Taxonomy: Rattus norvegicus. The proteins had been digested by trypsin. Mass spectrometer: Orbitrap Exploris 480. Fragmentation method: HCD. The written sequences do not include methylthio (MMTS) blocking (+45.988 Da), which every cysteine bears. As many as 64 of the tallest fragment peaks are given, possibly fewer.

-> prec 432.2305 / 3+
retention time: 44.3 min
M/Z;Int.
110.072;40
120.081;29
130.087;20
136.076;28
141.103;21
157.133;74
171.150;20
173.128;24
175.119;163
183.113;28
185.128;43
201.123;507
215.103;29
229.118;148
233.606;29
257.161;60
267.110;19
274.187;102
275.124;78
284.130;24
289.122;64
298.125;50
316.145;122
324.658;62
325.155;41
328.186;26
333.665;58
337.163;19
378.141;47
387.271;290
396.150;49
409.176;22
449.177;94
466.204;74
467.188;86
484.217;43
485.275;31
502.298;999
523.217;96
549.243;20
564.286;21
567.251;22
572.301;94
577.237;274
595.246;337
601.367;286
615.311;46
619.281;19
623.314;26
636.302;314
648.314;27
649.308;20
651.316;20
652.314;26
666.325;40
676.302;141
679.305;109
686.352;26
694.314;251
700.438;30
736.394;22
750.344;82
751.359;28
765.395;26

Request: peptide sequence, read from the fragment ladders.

The precursor has m/z 432.2305 and charge 3+, which gives a neutral mass of 1293.670 Da.

From a start of water plus a proton (19.018), the y ions read from the C-terminal end:
y1 175.119: +156.101 = R
y2 274.187: +99.068 = V
y3 387.271: +113.084 = L/I
y4 502.298: +115.027 = D
y5 601.367: +99.069 = V
y6 700.438: +99.071 = V
From: last y ion; to: whole peptide (MH+); difference: 594.24 = an unresolved gap

b series (read from the N-terminus; start 1.007, a proton):
b ion 396.150: +395.143 = an unresolved gap
b ion 467.188: +71.038 = A
b ion 595.246: +128.058 = Q
b ion 694.314: +99.068 = V

Result: {395.143}AQVVDLVR, incomplete where a mass is shown. Read L as L or I.

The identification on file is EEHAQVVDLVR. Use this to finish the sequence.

Gap 395.143 -> EEH (395.144)
Peptide mass: 1293.668 Da (calculated).

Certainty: confident
Peaks accounted for: 175.119 [y1], 274.187 [y2], 387.271 [y3], 502.298 [y4], 601.367 [y5], 700.438 [y6], 396.150 [b3], 467.188 [b4], 595.246 [b5], 298.125 [b5++], 694.314 [b6], 257.161 [y2-NH3], 485.275 [y4-NH3], 378.141 [b3-H2O], 449.177 [b4-H2O], 577.237 [b5-H2O], 289.122 [b5-H2O++], 676.302 [b6-H2O], 567.251 [a5], 201.123 [internal-DL-CO], 215.103 [internal-VD], 229.118 [internal-DL], 267.110 [internal-EH], 328.186 [internal-VDL], 337.163 [internal-HAQ], 466.204 [internal-EHAQ], 110.072 [imm H]